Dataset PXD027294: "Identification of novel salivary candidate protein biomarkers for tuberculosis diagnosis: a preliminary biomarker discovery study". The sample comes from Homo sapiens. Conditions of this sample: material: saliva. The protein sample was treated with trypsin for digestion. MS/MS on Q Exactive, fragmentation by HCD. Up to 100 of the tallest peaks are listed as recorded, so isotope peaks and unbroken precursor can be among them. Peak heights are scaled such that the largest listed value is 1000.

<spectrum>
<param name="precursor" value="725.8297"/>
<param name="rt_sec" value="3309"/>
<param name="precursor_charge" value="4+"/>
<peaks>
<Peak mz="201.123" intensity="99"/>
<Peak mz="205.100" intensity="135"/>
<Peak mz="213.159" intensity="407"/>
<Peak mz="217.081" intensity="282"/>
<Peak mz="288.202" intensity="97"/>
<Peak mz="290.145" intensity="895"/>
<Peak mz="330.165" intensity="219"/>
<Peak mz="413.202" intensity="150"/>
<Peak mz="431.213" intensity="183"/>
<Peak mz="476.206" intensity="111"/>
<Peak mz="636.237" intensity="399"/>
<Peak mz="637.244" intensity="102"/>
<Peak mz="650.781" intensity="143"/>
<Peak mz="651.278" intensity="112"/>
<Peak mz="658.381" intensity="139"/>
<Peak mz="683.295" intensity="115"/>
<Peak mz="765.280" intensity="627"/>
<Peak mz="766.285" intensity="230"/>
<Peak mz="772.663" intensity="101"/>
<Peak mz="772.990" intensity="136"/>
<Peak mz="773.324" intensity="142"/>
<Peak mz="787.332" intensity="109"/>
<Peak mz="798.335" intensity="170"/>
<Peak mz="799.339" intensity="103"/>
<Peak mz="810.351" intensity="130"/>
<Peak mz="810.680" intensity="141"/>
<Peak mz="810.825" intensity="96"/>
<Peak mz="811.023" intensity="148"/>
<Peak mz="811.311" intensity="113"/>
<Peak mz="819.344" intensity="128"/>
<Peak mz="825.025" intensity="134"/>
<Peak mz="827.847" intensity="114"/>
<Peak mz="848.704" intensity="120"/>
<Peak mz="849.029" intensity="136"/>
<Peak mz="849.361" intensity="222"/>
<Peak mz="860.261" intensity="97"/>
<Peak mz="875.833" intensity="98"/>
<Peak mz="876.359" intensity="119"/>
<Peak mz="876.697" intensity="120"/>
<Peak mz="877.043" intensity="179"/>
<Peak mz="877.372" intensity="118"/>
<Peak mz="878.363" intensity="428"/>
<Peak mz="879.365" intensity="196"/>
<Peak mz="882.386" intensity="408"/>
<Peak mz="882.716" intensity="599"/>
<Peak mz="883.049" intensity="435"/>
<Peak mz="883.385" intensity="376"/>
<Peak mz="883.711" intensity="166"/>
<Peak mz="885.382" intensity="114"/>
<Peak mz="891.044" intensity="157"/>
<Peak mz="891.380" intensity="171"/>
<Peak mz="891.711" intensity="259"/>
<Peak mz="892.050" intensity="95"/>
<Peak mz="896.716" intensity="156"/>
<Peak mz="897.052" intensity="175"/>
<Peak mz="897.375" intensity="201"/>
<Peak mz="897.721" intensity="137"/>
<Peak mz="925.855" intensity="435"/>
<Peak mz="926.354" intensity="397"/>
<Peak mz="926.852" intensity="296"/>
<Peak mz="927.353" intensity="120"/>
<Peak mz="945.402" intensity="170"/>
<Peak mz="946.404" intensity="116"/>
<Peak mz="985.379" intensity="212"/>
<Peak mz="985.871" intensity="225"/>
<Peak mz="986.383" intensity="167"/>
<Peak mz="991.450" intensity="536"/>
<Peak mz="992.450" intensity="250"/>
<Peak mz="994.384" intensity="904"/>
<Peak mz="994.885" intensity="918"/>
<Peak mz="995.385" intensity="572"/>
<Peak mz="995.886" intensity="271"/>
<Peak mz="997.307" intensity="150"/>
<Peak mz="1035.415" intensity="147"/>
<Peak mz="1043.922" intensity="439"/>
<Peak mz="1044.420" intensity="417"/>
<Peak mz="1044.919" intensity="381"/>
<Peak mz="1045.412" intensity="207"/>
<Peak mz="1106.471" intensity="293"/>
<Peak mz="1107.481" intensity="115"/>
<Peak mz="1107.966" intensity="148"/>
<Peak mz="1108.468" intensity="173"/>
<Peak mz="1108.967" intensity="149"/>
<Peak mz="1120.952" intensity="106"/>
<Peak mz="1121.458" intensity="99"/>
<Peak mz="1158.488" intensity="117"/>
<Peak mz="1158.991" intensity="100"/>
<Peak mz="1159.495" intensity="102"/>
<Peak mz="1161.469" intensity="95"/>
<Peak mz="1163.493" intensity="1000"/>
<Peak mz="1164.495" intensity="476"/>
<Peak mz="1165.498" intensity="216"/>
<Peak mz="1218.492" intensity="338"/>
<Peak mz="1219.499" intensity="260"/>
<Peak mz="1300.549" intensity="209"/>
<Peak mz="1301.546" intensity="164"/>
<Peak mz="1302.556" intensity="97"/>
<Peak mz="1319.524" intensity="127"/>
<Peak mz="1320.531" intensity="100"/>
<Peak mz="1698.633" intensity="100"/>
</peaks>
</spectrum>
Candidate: unknown
Neutral mass: 2899.290 Da